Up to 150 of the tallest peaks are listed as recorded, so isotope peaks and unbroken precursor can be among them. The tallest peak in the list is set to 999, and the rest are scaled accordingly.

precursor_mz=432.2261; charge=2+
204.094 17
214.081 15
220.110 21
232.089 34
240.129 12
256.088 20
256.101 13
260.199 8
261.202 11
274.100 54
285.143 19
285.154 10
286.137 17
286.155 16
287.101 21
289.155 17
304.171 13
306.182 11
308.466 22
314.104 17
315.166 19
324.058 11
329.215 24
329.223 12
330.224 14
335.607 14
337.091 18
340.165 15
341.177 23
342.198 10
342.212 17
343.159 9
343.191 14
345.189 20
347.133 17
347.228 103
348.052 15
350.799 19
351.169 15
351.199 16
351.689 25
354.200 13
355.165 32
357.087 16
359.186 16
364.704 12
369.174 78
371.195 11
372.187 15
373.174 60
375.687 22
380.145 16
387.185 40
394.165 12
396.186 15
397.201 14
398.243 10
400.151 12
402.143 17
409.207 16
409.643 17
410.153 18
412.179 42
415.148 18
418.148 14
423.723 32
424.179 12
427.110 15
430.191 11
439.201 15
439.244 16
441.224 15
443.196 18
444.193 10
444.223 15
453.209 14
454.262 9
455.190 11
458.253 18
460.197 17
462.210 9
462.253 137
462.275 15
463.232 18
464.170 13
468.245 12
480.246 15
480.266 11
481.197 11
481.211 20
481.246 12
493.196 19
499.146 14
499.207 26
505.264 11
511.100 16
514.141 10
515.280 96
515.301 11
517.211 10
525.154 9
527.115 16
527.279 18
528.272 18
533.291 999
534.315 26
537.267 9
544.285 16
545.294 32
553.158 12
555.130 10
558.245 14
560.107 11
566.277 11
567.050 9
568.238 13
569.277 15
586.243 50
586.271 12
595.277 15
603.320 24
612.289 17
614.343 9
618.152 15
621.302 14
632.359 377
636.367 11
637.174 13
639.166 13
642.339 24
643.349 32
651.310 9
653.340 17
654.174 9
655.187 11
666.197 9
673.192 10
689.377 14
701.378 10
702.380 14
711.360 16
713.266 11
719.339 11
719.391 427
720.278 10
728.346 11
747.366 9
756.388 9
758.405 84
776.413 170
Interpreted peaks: 260.199 is y2 +IK | 347.228 is y3 +S | 462.253 is y4 +D | 533.291 is y5 +A | 632.359 is y6 +V | 719.391 is y7 +S | 776.413 is y8 +G | 232.089 is b3 +SGS | 329.215 is y3-H2O | 515.280 is y5-H2O | 614.343 is y6-H2O | 701.378 is y7-H2O | 351.689 is y7-NH3(2+) | 758.405 is y8-H2O | 214.081 is b3-H2O | 586.243 is b7-H2O | 204.094 is a3 | 274.100 is int ADS | 286.137 is int VAD | 315.166 is int GSVA | 373.174 is int SVAD | 387.185 is int ADSI
Potential peptides:
- SGSVADSIK [very high, 99%]
Modified residues: none; Molecular formula: C35H62N10O15; Precursor mass error: -2.3 ppm; Matched intensity: 58%; Backbone bonds with an ion: 7 of 8; Measured neutral mass: 862.438 Da; Order not fixed by the main ion series: I8-K9

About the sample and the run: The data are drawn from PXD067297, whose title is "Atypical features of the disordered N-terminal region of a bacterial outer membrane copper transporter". The sample was sourced from Caulobacter vibrioides NA1000. Conditions of this sample: strain: NA1000; medium: PYE. Protease used: trypsin. Mass spectrometer used: timsTOF Pro.